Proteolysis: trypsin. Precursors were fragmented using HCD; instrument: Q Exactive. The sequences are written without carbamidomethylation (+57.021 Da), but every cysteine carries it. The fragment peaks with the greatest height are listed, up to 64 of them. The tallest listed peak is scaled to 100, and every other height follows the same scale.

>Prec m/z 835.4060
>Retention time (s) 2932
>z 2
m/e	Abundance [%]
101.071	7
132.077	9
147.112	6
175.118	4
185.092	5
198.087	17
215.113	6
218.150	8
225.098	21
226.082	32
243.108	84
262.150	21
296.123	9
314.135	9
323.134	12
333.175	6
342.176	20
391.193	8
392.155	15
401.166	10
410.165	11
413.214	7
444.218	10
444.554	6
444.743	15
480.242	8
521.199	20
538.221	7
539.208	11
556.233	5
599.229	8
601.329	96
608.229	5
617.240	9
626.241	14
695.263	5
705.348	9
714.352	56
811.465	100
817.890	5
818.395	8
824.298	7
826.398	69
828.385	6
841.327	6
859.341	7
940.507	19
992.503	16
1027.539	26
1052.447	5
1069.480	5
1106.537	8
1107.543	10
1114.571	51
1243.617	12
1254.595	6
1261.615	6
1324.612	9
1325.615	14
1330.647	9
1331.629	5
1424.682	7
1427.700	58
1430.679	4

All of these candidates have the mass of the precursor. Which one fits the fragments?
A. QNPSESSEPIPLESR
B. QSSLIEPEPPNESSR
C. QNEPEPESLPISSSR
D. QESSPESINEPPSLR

Pick A, QNPSESSEPIPLESR. The matched b and y ions number 16 for A, 3 for B, 5 for C and 1 for D.

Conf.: secure
Annotated peaks: [(811.465, "y7"), (601.329, "y5"), (243.108, "b2"), (826.398, "precursor-H2O²⁺"), (1427.700, "y13"), (714.352, "y13²⁺"), (1114.571, "y10"), (226.082, "b2-NH3"), (1027.539, "y9"), (262.150, "y2"), (225.098, "b2-H2O"), (940.507, "y8"), (626.241, "b6-NH3"), (1243.617, "y11"), (323.134, "b3-NH3"), (539.208, "b5-NH3"), (410.165, "b4-NH3"), (401.166, "int PSES"), (705.348, "y13-H2O²⁺"), (617.240, "int PSESSE"), (1330.647, "y12"), (314.135, "int PSE"), (296.123, "int PSE-H2O"), (391.193, "y3"), (538.221, "b5-H2O"), (859.341, "b8"), (101.071, "a1"), (841.327, "b8-H2O"), (215.113, "a2"), (1069.480, "b10"), (185.092, "int PS"), (556.233, "b5"), (1052.447, "b10-NH3"), (175.118, "y1")]